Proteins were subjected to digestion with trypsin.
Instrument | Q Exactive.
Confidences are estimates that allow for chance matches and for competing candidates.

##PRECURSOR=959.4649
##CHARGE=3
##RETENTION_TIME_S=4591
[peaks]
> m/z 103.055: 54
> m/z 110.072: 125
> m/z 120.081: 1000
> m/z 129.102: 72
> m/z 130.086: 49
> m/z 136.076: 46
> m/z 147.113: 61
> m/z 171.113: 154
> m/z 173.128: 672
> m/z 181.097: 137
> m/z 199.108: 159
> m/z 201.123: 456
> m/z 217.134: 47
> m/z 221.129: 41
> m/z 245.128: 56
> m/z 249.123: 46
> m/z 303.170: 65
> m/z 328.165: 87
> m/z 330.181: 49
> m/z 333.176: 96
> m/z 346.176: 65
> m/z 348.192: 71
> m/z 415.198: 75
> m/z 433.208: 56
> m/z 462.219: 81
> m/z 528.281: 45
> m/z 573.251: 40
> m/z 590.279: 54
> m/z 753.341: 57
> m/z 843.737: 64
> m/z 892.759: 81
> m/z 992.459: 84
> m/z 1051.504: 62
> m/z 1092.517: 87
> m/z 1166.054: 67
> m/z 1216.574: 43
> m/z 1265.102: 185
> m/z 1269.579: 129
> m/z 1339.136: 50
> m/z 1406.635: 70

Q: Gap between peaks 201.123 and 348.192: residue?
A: The gap comes to 147.069. The residue that fits is phenylalanine (F), residue mass 147.068.

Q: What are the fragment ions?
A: y1 at 147.113, y3 at 333.176, y4 at 462.219, y5 at 590.279, y6 at 753.341, y9 at 1051.504, y11 at 1269.579, y12 at 1406.635, y17++ at 992.459, y19++ at 1092.517, y20++ at 1166.054, y21++ at 1216.574, y22++ at 1265.102, y22+++ at 843.737, y23+++ at 892.759, b2 at 201.123, b3 at 348.192, y1-H2O at 129.102, y1-NH3 at 130.086, y5-NH3 at 573.251, b3-H2O at 330.181, b5-H2O at 528.281, a2 at 173.128, internal PT-CO at 171.113, internal PT-H2O at 181.097, internal PT at 199.108, internal FP-CO at 217.134, internal TF-CO at 221.129, internal FP at 245.128, internal TF at 249.123, internal FPT-H2O at 328.165, internal FPT at 346.176, internal PTFS at 433.208, immonium H at 110.072, immonium F at 120.081, immonium Y at 136.076

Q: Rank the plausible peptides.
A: {"SLFPTFSLFTTDLHSMGQLYQEGEK": "firm"}